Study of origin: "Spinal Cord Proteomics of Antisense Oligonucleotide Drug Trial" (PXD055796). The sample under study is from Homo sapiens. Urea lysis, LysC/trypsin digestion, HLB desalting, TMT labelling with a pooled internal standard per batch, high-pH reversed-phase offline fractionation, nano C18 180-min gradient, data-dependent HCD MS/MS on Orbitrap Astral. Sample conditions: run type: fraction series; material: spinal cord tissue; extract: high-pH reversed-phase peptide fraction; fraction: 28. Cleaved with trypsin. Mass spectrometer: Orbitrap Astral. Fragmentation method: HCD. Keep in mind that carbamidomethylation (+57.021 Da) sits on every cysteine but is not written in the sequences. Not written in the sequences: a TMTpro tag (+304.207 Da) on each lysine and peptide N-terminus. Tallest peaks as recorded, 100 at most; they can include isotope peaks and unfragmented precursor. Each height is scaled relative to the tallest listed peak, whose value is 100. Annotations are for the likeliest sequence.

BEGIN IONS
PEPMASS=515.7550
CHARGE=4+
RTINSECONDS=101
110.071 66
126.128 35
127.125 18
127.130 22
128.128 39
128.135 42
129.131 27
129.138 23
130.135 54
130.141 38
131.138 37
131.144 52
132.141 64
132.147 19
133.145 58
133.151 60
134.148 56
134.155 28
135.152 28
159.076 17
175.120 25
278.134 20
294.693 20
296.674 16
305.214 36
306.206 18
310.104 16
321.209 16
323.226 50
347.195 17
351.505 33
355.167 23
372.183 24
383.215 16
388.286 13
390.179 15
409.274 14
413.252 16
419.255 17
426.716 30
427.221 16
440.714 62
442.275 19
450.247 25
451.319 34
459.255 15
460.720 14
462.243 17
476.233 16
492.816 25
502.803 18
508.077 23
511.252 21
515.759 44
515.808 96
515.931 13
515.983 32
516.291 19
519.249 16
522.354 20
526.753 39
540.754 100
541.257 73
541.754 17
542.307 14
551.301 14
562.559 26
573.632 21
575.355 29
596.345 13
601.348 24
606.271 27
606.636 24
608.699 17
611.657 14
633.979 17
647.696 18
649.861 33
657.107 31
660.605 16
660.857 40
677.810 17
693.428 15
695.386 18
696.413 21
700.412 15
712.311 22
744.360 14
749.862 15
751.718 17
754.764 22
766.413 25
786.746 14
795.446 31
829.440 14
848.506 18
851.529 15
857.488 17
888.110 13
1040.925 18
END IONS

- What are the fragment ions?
  * 110.071 = immonium H
* 126.128 = reporter ion
* 127.125 = reporter ion
* 127.130 = reporter ion
* 128.128 = reporter ion
* 128.135 = reporter ion
* 129.131 = reporter ion
* 129.138 = reporter ion
* 130.135 = reporter ion
* 130.141 = reporter ion
* 131.138 = reporter ion
* 131.144 = reporter ion
* 132.141 = reporter ion
* 132.147 = reporter ion
* 133.145 = reporter ion
* 133.151 = reporter ion
* 134.148 = reporter ion
* 134.155 = reporter ion
* 135.152 = reporter ion
* 305.214 = whole tag
* 372.183 = b4++
* 440.714 = b5++
* 442.275 = b1
* 451.319 = y1
* 476.233 = b6++
* 511.252 = precursor-H2O++++
* 522.354 = y2
* 540.754 = b7++
* 541.257 = b7++ isotope
* 541.754 = b7++ 2nd isotope
* 606.271 = b8++
* 712.311 = b10++

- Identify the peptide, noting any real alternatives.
  HDDAHAEMPDDAK, confident, 99%